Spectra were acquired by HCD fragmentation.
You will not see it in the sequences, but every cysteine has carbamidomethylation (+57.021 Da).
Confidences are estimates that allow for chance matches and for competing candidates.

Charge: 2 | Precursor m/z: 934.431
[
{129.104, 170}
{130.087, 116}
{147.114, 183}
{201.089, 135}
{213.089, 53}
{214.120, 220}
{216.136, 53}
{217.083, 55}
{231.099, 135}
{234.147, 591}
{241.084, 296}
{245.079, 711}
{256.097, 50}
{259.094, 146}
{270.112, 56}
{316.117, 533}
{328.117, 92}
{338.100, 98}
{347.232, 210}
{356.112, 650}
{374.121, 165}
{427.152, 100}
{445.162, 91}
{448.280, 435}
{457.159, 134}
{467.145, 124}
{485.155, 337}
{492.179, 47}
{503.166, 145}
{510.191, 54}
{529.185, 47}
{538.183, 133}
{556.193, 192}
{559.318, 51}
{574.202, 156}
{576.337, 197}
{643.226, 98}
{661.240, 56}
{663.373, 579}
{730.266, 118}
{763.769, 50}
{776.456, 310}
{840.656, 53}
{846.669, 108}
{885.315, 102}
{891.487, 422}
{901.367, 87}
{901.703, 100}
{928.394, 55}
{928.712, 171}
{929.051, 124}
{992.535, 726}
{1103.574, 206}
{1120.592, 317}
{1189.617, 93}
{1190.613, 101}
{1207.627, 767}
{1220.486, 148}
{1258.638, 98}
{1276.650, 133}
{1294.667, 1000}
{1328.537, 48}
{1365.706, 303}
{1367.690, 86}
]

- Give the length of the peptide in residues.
  A total of 17 residues.

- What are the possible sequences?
  EEDEASSQTDLSQTISK
Assignment confidence: near certain
Competing matches: -

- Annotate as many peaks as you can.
  129.104 -> y1-H2O; 130.087 -> y1-NH3; 147.114 -> y1; 201.089 -> EA internal; 216.136 -> y2-H2O; 217.083 -> TD internal; 231.099 -> a2; 234.147 -> y2; 241.084 -> b2-H2O; 245.079 -> ED internal; 259.094 -> b2; 316.117 -> DEA internal; 347.232 -> y3; 356.112 -> b3-H2O; 374.121 -> b3; 445.162 -> EDEA internal; 448.280 -> y4; 485.155 -> b4-H2O; 503.166 -> b4; 556.193 -> b5-H2O; 559.318 -> y5-NH3; 574.202 -> b5; 576.337 -> y5; 643.226 -> b6-H2O; 661.240 -> b6; 663.373 -> y6; 776.456 -> y7; 891.487 -> y8; 992.535 -> y9; 1103.574 -> y10-NH3; 1120.592 -> y10; 1189.617 -> y11-H2O; 1190.613 -> y11-H2O M+1; 1207.627 -> y11; 1276.650 -> y12-H2O; 1294.667 -> y12; 1365.706 -> y13